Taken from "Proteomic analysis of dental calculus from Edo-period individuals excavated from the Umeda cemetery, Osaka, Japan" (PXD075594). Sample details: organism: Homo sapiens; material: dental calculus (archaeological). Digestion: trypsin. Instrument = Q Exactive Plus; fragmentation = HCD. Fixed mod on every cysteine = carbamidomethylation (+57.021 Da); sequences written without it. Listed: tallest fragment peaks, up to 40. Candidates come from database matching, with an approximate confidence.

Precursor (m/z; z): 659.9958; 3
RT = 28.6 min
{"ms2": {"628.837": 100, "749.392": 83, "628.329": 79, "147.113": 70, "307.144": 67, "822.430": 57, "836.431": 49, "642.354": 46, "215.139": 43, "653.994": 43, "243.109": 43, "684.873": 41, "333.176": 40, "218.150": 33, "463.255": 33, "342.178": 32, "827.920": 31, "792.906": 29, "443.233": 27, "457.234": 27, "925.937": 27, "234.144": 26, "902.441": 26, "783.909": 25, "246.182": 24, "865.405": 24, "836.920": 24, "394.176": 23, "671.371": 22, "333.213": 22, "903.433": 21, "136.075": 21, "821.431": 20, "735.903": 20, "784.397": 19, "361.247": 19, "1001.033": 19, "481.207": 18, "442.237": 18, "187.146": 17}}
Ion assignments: 749.392 -> b14++ | 628.329 -> b12++ | 147.113 -> y1 | 307.144 -> y2 | 836.431 -> b16++ | 653.994 -> precursor-H2O+++ | 243.109 -> b3 | 684.873 -> b13++ | 792.906 -> b15++ | 457.234 -> b8++ | 783.909 -> b15-H2O++ | 865.405 -> y8 | 394.176 -> y3 | 784.397 -> b15-NH3++ | 481.207 -> y4
Suggested sequence: AGNQRRTETVAAIQ(deam)SSCK
Conf.: almost certain
PTMs: deamidation on Q14
Monoisotopic mass: 1976.9698 Da
Error: -2.1 ppm
Backbone bonds with an ion: 9 of 17
Neutral mass: 1976.966 Da
Residues whose order the peaks leave open: A1-N3, Q4-E8, T9-V10